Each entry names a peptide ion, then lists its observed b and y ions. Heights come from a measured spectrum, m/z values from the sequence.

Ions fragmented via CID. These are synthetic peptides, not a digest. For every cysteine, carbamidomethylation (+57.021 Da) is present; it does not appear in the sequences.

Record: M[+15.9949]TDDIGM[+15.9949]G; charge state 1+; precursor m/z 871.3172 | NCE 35
249.090	2	b2
280.096	6	y3
364.117	5	b3
393.180	9	y4
479.144	42	b4
508.207	12	y5
592.228	100	b5
623.234	13	y6
649.250	23	b6
724.282	2	y7
796.285	70	b7

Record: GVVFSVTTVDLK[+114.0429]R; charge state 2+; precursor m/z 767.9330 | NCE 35
256.166	5	b3
403.234	4	b4
417.257	13	y2
423.246	1	y6(2+)
473.769	1	y7(2+)
490.266	6	b5
523.304	2	y8(2+)
530.341	22	y3
566.820	4	y9(2+)
589.334	9	b6
640.354	31	y10(2+)
645.368	68	y4
680.877	6	b12(2+)
690.382	25	b7
739.422	3	y12(2+)
744.436	39	y5
791.430	3	b8
845.484	44	y6
890.498	4	b9
946.532	100	y7
1005.525	4	b10
1045.600	23	y8
1118.609	2	b11
1132.632	31	y9
1279.700	10	y10
1360.747	6	b12

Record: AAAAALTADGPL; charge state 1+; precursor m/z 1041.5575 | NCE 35
356.193	6	b5
401.203	4	y4
469.277	15	b6
472.240	7	y5
570.325	36	b7
573.288	29	y6
641.362	47	b8
686.372	19	y7
756.389	88	b9
757.409	19	y8
813.410	100	b10
828.446	10	y9
899.483	8	y10
910.463	16	b11
970.520	3	y11

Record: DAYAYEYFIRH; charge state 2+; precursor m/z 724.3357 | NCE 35
312.178	28	y2
350.135	37	b3
368.200	2	y5(2+)
421.172	31	b4
425.262	25	y3
432.722	2	y6(2+)
514.253	10	y7(2+)
549.772	36	y8(2+)
572.330	44	y4
584.235	14	b5
631.304	76	y9(2+)
646.801	4	b10(2+)
666.822	47	y10(2+)
713.278	11	b6
735.394	63	y5
864.436	79	y6
876.341	12	b7
1023.409	17	b8
1027.500	100	y7
1098.537	43	y8
1136.494	14	b9
1261.600	4	y9
1292.595	83	b10

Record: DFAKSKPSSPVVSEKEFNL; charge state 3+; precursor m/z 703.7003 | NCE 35
246.145	5	y2
263.103	21	b2
334.140	11	b3
387.711	2	b7(2+)
393.213	3	y3
462.235	6	b4
474.743	5	b9(2+)
483.251	3	y8(2+)
522.256	3	y4
523.269	3	b10(2+)
532.785	2	y9(2+)
549.267	11	b5
572.803	27	b11(2+)
581.311	24	y10(2+)
622.338	100	b12(2+)
624.827	4	y11(2+)
650.351	23	y5
665.854	70	b13(2+)
668.343	6	y12(2+)
677.362	20	b6
716.870	9	y13(2+)
730.375	26	b14(2+)
774.414	3	b7
779.393	20	y6
780.917	11	y14(2+)
794.422	18	b15(2+)
824.433	44	y15(2+)
858.944	38	b16(2+)
861.446	9	b8
866.425	94	y7
888.481	33	y16(2+)
923.999	26	y17(2+)
932.478	80	b17(2+)
948.479	44	b9
965.494	76	y8
989.499	75	b18(2+)
997.533	3	y18(2+)
1064.562	9	y9
1144.600	9	b11
1161.615	15	y10
1243.668	3	b12
1248.647	1	y11
1432.732	1	y13

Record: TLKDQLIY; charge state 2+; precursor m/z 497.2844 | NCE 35
182.081	21	y1
215.139	36	b2
295.165	4	y2
390.219	3	y6(2+)
406.747	9	b7(2+)
408.249	1	y3
446.761	2	y7(2+)
536.308	4	y4
699.404	4	b6
779.430	100	y6
812.488	36	b7
892.514	1	y7

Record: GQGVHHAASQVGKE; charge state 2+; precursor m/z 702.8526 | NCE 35
243.109	4	b3
333.177	40	y3
379.688	6	b8(2+)
432.245	26	y4
463.738	4	y9(2+)
479.236	34	b5
487.234	36	b10(2+)
532.268	38	y10(2+)
536.768	44	b11(2+)
565.279	28	b12(2+)
610.313	100	y12(2+)
616.295	52	b6
629.326	88	b13(2+)
647.336	32	y6
687.332	54	b7
718.373	18	y7
758.369	40	b8
789.410	54	y8
926.469	60	y9
973.460	32	b10
1063.528	70	y10
1072.528	92	b11
1129.550	26	b12
1162.596	10	y11

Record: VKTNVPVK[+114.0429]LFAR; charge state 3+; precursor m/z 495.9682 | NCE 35
175.119	4	y1
197.116	2	y3(2+)
228.171	5	b2
246.156	6	y2
320.195	4	b6(2+)
329.218	1	b3
369.729	3	b7(2+)
374.727	23	y5(2+)
393.224	30	y3
424.261	3	y6(2+)
443.261	8	b4
472.787	100	y7(2+)
506.309	45	y4
522.322	6	y8(2+)
542.330	34	b5
547.340	10	b9(2+)
579.343	2	y9(2+)
620.874	8	b10(2+)
629.867	34	y10(2+)
639.382	2	b6
656.393	4	b11(2+)
693.914	8	y11(2+)
738.451	12	b7
748.446	15	y5
847.515	2	y6
944.568	10	y7